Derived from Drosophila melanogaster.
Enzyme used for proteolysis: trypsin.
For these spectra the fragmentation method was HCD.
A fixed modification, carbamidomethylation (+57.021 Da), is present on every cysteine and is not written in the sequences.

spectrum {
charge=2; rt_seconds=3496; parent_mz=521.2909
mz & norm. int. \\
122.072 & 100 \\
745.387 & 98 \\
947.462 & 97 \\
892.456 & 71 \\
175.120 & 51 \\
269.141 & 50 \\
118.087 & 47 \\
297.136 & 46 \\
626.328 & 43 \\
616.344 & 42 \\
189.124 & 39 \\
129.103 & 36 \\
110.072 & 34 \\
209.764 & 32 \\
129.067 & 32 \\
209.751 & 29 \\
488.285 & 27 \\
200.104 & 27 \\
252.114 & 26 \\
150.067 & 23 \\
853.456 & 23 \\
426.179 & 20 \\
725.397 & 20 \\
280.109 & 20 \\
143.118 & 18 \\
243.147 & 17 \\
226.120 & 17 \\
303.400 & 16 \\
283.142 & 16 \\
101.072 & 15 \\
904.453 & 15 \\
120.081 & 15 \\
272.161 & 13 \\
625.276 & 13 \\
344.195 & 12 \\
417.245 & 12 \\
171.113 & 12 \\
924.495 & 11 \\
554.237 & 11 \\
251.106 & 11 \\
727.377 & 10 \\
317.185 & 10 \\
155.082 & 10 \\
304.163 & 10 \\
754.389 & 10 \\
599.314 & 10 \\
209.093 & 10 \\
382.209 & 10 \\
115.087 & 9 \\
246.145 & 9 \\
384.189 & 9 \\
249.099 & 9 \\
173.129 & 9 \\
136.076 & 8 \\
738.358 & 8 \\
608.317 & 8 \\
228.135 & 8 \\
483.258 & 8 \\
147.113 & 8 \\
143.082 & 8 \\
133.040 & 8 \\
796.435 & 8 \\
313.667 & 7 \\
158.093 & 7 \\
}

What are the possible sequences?
1. NKTPNAVAGAV (secure, 99%)

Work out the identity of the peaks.
| m/z | ion |
|---|---|
| 118.087 | y1 |
| 189.124 | y2 |
| 246.145 | y3 |
| 317.185 | y4 |
| 243.147 | b2 |
| 344.195 | b3 |
| 626.328 | b6 |
| 313.667 | b6++ |
| 725.397 | b7 |
| 796.435 | b8 |
| 853.456 | b9 |
| 924.495 | b10 |
| 171.113 | y2-H2O |
| 228.135 | y3-H2O |
| 226.120 | b2-NH3 |
| 269.141 | b5-H2O++ |
| 608.317 | b6-H2O |
| 200.104 | AGA internal |
| 283.142 | PNA internal |
| 382.209 | PNAV internal |
| 384.189 | TPNA internal |

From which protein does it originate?
Putative ATP synthase subunit f, mitochondrial (ATPsynF, Q9W141), residues 47 to 57 (not unique: other genes encoding it, 1).

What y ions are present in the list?
y1, y2, y3 and y4.